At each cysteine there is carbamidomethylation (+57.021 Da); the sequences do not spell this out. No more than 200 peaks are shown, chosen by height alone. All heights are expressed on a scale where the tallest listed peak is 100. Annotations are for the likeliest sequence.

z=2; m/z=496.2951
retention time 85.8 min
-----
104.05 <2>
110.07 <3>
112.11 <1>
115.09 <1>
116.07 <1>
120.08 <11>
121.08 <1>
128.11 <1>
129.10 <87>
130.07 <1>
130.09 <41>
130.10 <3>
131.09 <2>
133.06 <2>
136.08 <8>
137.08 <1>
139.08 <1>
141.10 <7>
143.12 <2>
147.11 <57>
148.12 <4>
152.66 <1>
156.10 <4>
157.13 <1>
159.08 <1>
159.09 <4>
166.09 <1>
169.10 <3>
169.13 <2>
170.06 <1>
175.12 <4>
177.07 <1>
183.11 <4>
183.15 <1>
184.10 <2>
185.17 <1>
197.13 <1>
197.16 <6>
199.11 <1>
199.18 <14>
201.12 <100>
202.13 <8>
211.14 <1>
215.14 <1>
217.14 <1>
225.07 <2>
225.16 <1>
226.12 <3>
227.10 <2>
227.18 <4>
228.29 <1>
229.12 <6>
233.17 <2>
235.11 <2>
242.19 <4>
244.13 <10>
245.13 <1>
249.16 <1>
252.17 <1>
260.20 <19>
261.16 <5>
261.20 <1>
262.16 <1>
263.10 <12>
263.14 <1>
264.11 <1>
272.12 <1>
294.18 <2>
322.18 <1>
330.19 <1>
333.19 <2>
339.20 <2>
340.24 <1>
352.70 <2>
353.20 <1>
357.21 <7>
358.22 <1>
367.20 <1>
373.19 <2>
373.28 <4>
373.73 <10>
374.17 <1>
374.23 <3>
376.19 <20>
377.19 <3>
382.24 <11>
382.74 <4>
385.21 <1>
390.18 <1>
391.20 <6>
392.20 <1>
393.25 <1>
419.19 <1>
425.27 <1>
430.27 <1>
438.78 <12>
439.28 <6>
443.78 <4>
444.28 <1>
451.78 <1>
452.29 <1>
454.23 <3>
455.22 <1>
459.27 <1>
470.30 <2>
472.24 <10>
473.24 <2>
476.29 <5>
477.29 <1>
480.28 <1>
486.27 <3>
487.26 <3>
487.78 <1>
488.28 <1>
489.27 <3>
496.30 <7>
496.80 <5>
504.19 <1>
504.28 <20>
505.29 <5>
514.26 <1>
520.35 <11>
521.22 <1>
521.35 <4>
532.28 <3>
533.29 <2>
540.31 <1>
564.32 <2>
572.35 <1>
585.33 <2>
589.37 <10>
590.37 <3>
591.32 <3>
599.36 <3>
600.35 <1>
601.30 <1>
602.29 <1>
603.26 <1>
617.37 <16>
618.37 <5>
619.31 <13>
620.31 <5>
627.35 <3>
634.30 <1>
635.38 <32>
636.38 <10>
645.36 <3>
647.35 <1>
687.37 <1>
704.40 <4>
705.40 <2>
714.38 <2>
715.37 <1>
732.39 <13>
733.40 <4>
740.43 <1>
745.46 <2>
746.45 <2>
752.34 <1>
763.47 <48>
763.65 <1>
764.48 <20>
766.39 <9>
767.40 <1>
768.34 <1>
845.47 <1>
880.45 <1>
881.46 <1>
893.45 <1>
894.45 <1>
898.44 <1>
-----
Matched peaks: 147.11 y1 +K | 260.20 y2 +I | 373.28 y3 +L | 520.35 y4 +F | 635.38 y5 +D | 763.47 y6 +K | 382.24 y6²⁺ | 438.78 y7²⁺ +I | 229.12 b2 +DI | 357.21 b3 +K | 472.24 b4 +D | 619.31 b5 +F | 732.39 b6 +L | 129.10 y1-H2O | 130.09 y1-NH3 | 242.19 y2-H2O | 617.37 y5-H2O | 745.46 y6-H2O | 746.45 y6-NH3 | 373.73 y6-NH3²⁺ | 430.27 y7-NH3²⁺ | 339.20 b3-H2O | 454.23 b4-H2O | 601.30 b5-H2O | 602.29 b5-NH3 | 714.38 b6-H2O | 715.37 b6-NH3 | 201.12 a2 | 591.32 a5 | 704.40 a6 | 487.78 precursor-NH3²⁺ | 199.18 internal LI-CO | 227.18 internal LI | 233.17 internal FL-CO | 235.11 internal DF-CO | 244.13 internal KD | 261.16 internal FL | 263.10 internal DF | 376.19 internal DFL | 391.20 internal KDF | 489.27 internal DFLI | 504.28 internal IKDF | 120.08 imm. F | 121.08 imm. F iso1 | 130.10 y1-H2O iso1 | 131.09 y1-NH3 iso1 | 148.12 y1 iso1 | 202.13 a2 iso1 | 245.13 internal KD iso1 | 264.11 internal DF iso1 | 358.22 b3 iso1 | 374.23 y6-NH3²⁺ iso1 | 377.19 internal DFL iso1 | 382.74 y6²⁺ iso1 | 392.20 internal KDF iso1 | 439.28 y7²⁺ iso1 | 473.24 b4 iso1 | 505.29 internal IKDF iso1 | 618.37 y5-H2O iso1 | 620.31 b5 iso1 | 636.38 y5 iso1 | 705.40 a6 iso1 | 733.40 b6 iso1 | 764.48 y6 iso1
Assignment: DIKDFLIK, probability 99%
Modifications: none
Elemental formula: C47H78N10O13
Calculated monoisotopic mass: 990.5750 Da
Error: +0.7 ppm
Explained intensity: 78%
Cleavages seen: 7 of 7
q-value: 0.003
Protein: Large ribosomal subunit protein eL38 (RpL38, Q5UAP8)
Protein positions: 7-14
Organism: Bombyx mori
Neutral mass: 990.576 Da

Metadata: Sample species: Bombyx mori. Developmental time course of the silkworm Bombyx mori covering egg, larval, pupal and adult stages, profiled by paired proteomics and 3' RNA-seq from the same whole-animal samples. Five pooled replicates per timepoint were measured by label-free single-shot proteomics to characterise stage-specific protein dynamics and compare them with transcripts and with Drosophila melanogaster. Conditions of this sample: material: whole animal; time: egg, freshly laid (white); stage: egg. Peptides were produced with trypsin as the protease. Instrument: Orbitrap Exploris 480; fragmentation: HCD.